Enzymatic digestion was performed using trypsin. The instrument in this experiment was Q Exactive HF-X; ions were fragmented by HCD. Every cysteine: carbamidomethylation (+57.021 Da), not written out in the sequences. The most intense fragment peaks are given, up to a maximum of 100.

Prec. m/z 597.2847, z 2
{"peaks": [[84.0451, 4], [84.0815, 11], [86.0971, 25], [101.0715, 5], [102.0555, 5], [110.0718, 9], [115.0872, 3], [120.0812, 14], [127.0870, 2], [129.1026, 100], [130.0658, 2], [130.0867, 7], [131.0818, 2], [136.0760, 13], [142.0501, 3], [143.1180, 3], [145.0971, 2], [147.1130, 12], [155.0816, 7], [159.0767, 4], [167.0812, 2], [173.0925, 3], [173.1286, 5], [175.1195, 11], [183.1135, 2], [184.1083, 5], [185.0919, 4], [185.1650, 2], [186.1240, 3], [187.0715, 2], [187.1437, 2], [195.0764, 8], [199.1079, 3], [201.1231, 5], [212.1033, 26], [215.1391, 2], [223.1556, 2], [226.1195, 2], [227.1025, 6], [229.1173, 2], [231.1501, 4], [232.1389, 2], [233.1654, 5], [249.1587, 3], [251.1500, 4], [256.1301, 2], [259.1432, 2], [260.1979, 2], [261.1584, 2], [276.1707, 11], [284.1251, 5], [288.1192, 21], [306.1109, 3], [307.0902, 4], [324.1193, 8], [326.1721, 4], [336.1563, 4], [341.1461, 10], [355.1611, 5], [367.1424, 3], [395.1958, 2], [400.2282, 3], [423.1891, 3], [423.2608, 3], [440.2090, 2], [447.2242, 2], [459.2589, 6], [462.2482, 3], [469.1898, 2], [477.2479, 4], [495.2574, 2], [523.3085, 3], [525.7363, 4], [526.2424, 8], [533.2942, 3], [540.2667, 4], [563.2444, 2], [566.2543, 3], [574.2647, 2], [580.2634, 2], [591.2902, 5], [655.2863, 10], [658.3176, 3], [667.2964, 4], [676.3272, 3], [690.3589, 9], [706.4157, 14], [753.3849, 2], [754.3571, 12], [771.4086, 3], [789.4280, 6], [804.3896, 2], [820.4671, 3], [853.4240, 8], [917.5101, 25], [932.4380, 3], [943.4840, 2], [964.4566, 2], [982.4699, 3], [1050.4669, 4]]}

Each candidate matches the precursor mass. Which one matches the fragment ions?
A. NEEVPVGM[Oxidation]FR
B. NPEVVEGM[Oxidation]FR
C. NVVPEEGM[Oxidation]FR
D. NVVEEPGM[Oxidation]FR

B (NPEVVEGM[Oxidation]FR). The matched b and y ions number 3 for A, 10 for B, 4 for C and 3 for D.

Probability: 99%
Fragment ions: {"84.0451": "imm. E-H2O", "102.0555": "imm. E", "120.0812": "imm. F", "175.1195": "y1", "184.1083": "a2", "195.0764": "b2-NH3", "212.1033": "b2", "324.1193": "b3-NH3", "326.1721": "PEV internal", "341.1461": "b3", "423.1891": "b4-NH3", "440.2090": "b4", "462.2482": "y4-CH4SO", "526.2424": "y4", "540.2667": "y9^2+", "591.2902": "y5-CH4SO", "655.2863": "y5", "690.3589": "y6-CH4SO", "754.3571": "y6", "789.4280": "y7-CH4SO", "853.4240": "y7", "964.4566": "y8-H2O", "982.4699": "y8"}
Looks chimeric with: IFQQIESDGR/2 at m/z 596.80, with y2 232.1389, b2 261.1584, y5 563.2444, y6 676.3272, y7 804.3896, y8 932.4380